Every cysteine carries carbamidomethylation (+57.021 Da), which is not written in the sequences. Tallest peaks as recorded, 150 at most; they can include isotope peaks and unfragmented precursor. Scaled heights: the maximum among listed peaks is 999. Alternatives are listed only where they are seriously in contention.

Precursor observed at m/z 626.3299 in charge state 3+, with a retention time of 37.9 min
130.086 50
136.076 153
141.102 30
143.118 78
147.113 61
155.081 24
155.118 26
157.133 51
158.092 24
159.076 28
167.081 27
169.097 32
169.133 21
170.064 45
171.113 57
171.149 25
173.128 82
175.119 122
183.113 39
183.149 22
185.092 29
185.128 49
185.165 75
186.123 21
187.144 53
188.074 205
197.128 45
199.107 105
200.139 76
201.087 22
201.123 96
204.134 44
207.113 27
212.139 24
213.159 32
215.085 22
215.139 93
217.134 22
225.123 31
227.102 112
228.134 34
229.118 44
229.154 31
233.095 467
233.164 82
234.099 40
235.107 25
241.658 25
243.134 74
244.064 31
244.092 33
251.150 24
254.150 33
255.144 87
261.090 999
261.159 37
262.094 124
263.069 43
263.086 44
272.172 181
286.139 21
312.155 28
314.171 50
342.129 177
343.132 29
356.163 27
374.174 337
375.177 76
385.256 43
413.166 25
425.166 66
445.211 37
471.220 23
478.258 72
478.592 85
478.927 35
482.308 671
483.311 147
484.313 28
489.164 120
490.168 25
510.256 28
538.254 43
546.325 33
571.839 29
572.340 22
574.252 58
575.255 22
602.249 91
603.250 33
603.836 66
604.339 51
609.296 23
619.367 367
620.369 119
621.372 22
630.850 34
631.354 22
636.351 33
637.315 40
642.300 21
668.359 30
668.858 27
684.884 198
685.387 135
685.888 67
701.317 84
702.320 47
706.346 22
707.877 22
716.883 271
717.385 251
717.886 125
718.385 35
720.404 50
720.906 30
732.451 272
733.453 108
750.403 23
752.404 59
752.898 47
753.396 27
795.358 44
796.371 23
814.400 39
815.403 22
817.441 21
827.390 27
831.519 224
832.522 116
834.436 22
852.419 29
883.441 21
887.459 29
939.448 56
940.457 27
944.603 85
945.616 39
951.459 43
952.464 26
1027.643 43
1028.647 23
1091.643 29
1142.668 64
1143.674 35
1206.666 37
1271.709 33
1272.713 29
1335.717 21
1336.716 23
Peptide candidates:
- MELAPEDM[Oxidation]IVLHPLPR | 99%
Molecular formula: C83H137N21O24S2; Intensity explained: 72%; Bond coverage: 14 of 15; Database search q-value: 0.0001; Protein: Aspartate carbamoyltransferase (pyrB, A0AAQ2UB41); Protein positions: 251-266; Neutral mass: 1875.968 Da; Order not shown by the fragments: M1-E2
Annotated peaks: int AP-28 = 141.10; int LA-28 = 157.13; y1-17 = 158.09; int AP = 169.10; y1 = 175.12; int LA = 185.13; int IV-28 = 185.17; int PE-28 = 199.11; int IV = 213.16; int EL-28 = 215.14; int EL-18 = 225.12; int PE = 227.10; a2 = 233.10; a2 M+1 = 234.10; y4^2 = 241.66; int EL = 243.13; int LH = 251.15; y2-17 = 255.14; b2 = 261.09; b2 M+1 = 262.09; int DM[Oxidation] = 263.07; y2 = 272.17; int ELA = 314.17; int PED = 342.13; int PED M+1 = 343.13; b3-18 = 356.16; b3 = 374.17; b3 M+1 = 375.18; y3 = 385.26; int APED = 413.17; b4 = 445.21; y4 = 482.31; y4 M+1 = 483.31; y4 M+2 = 484.31; int PEDM[Oxidation] = 489.16; int PEDM[Oxidation] M+1 = 490.17; y9^2 = 546.33; y10-64^2 = 571.84; y10-64^2 M+1 = 572.34; int PEDM[Oxidation]I = 602.25; int PEDM[Oxidation]I M+1 = 603.25; y10^2 = 603.84; y10^2 M+1 = 604.34; y5 = 619.37; y5 M+1 = 620.37; y5 M+2 = 621.37; y11^2 = 668.36; y11^2 M+1 = 668.86; y12-64^2 = 684.88; y12-64^2 M+1 = 685.39; y12-64^2 M+2 = 685.89; int PEDM[Oxidation]IV = 701.32; int PEDM[Oxidation]IV M+1 = 702.32; y12-18^2 = 707.88; y12^2 = 716.88; y12^2 M+1 = 717.39; y12^2 M+2 = 717.89; y12^2 M+3 = 718.39; y13-64^2 = 720.40; y13-64^2 M+1 = 720.91; y6 = 732.45; y6 M+1 = 733.45; y13^2 = 752.40; y7 = 831.52; y7 M+1 = 832.52; y8 = 944.60; y9-64 = 1027.64; y9-64 M+1 = 1028.65; y9 = 1091.64; y10-64 = 1142.67; y10-64 M+1 = 1143.67; y10 = 1206.67; y11-64 = 1271.71; y11-64 M+1 = 1272.71; y11 = 1335.72; y11 M+1 = 1336.72

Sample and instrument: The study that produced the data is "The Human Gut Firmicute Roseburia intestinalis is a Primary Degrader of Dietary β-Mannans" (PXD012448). The sample material stems from Roseburia intestinalis L1-82. Experimental condition: strain: L1-82; genome: PRJNA30005; medium: YCFA with 0.5% glucose; time: mid-exponential phase. Proteins were cut into peptides with trypsin. Precursors were fragmented using HCD; instrument: Q Exactive.